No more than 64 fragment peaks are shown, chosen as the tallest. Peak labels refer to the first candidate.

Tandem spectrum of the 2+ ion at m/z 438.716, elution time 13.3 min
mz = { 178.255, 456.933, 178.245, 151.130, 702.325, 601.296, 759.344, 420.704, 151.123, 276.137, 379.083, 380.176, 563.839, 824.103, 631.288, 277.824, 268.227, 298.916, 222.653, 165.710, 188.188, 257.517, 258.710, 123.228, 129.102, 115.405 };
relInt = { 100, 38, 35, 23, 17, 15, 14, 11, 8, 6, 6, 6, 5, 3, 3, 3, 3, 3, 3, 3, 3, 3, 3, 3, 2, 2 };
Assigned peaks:
y7 601.296
b2 +KM[+15.9949] 276.137
b6 631.288
b7 +A 702.325
b8 +G 759.344
b8^2 380.176
Top hit: KM[+15.9949]PNGSAGV
Reliability: very strong
Modified residues: oxidation on M2
Neutral mass: 875.417 Da

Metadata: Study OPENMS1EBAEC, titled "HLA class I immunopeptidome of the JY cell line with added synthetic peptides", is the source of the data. Organism of origin: Homo sapiens. Recorded for this sample: strain: JY cell line. Keep in mind that nobody digested this sample with a protease before measuring it. Precursor fragmentation: CID.